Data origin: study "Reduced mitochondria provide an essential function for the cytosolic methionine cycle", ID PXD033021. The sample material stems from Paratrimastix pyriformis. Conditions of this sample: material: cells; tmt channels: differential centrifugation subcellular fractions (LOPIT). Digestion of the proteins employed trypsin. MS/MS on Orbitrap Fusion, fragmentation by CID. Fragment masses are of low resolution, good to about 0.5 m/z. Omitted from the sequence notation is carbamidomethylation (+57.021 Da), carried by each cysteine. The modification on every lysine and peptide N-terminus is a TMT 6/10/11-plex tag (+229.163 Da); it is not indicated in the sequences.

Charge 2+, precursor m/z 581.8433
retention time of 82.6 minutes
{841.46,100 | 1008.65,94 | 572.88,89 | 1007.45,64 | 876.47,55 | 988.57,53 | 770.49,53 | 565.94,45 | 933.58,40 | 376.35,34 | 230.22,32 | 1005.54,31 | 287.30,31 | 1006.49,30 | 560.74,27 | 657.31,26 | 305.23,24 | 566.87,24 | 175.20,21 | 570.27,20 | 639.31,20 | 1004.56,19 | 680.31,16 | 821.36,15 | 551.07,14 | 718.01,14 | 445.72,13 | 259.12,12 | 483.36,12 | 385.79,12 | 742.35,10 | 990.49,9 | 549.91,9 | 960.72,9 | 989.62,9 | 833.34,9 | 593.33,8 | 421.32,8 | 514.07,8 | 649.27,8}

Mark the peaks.
175.20 y1 +R, 593.33 y5, 680.31 y6 +S, 876.47 y8 +PV, 287.30 b1 +G, 483.36 b3 +PV, 570.27 b4 +S, 657.31 b5 +S, 770.49 b6 +L, 841.46 b7 +A, 988.57 b8 +F, 305.23 y2-NH3, 639.31 b5-H2O, 259.12 a1, 572.88 p-H2O^2+, 989.62 b8 isotope

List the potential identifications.
GPVSSLAFR (almost certain)

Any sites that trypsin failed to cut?
Missed cleavages: none.

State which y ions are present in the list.
y1, y5, y6 and y8.

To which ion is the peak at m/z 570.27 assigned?
m/z 570.27 is identified as b4, representing the first 4 residues (GPVS), charge 1+.

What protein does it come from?
U3 small nucleolar RNA-associated protein 21 (PAPYR_10225, A0ABQ8U6E8), residues 853 to 861.